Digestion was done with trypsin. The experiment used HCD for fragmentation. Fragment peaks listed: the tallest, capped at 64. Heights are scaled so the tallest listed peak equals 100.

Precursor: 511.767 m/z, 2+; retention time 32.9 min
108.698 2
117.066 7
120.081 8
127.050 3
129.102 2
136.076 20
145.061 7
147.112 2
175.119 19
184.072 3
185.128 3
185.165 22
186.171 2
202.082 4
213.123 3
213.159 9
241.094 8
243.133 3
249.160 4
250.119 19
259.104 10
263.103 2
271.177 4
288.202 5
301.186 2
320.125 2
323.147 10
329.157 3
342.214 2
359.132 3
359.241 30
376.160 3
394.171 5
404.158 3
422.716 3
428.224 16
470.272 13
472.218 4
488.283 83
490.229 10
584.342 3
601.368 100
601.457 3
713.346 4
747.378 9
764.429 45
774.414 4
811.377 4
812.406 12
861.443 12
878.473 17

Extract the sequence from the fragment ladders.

The uncharged mass of the precursor at m/z 511.767 (2+) is 1021.519 Da.

y ions, from the C-terminus, starting at water plus a proton (19.018):
y1 175.119: +156.101 = R
y2 288.202: +113.083 = L/I
y3 359.241: +71.039 = A
y4 488.283: +129.042 = E
y5 601.368: +113.085 = L/I
y6 764.429: +163.061 = Y
y7 878.473: +114.044 = N
From: last y ion; to: whole peptide (MH+); difference: 144.05 = a gap, perhaps G + S

From a start of one proton (1.007), the b ions read from the N-terminal end:
b2 145.061: +144.054 = a gap, perhaps G + S
b3 259.104: +114.043 = N

Result: {144.054}NYLEALR, incomplete where a mass is shown. L = Leu or Ile.

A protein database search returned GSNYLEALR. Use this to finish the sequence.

- GS: calculated 144.053, observed 144.054
Total: 1021.519 Da calculated, 1021.519 Da from the precursor.

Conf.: very strong
Peak annotations:
175.119 → y1
288.202 → y2
359.241 → y3
488.283 → y4
601.368 → y5
301.186 → y5^2
764.429 → y6
878.473 → y7
145.061 → b2
259.104 → b3
271.177 → y2-17
342.214 → y3-17
470.272 → y4-18
584.342 → y5-17
861.443 → y7-17
127.050 → b2-18
241.094 → b3-18
404.158 → b4-18
117.066 → a2
184.072 → internal-SN-18
185.128 → internal-AL
202.082 → internal-SN
243.133 → internal-LE
136.076 → immonium Y